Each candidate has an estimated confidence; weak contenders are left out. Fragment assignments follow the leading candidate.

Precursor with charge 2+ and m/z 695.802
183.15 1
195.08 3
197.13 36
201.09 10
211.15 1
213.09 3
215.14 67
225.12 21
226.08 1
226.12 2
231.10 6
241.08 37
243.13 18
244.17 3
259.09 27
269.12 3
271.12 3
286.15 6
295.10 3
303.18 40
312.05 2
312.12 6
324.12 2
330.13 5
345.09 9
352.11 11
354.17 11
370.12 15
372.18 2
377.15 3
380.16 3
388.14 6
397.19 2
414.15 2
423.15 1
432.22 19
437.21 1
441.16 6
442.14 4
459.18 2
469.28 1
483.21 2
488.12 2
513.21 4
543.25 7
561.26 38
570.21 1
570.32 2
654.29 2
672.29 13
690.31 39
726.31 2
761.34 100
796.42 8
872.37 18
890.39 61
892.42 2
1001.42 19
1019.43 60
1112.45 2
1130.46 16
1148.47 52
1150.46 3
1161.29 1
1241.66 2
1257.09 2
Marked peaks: 761.34 y_6; 215.14 a_2; 890.39 y_7; 1019.43 y_8; 1148.47 y_9; 303.18 y_2; 690.31 y_5; 561.26 y_4; 241.08 EE-H2O internal; 259.09 EE internal; 225.12 b_2-H2O; 1001.42 y_8-H2O; 432.22 y_3; 243.13 b_2; 872.37 y_7-H2O; 1130.46 y_9-H2O; 370.12 EEE-H2O internal; 672.29 y_5-H2O; 354.17 b_3-H2O; 201.09 EA internal; 543.25 y_4-H2O; 286.15 y_2-NH3; 312.12 EEA-H2O internal; 388.14 EEE internal; 231.10 EE-CO internal; 330.13 EEA internal; 459.18 EEEA internal; 372.18 b_3; 483.21 b_4-H2O
Proposed peptide: ELEEEAEEEQR
Match confidence: 0.99
Theoretical neutral mass: 1389.5896 Da
Share of listed intensity explained: 84%
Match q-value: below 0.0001
Protein: Phosducin-like protein 3 (PDCL3, Q9H2J4)
Location: 28-38
Protein's organism: Homo sapiens
Measured neutral mass: 1389.589 Da

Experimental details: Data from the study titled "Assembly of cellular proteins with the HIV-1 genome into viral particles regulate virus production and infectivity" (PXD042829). Taxon: Homo sapiens. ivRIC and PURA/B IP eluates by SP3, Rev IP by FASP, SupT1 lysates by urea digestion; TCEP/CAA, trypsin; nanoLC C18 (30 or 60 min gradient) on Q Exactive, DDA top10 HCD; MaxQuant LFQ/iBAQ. Recorded for this sample: strain: SupT1; material: whole-cell lysate; dataset: whole-cell proteome. Digested with trypsin. Instrument for these spectra: Q Exactive. Where isotope peaks gave a fragment's charge, it was converted to its singly charged m/z.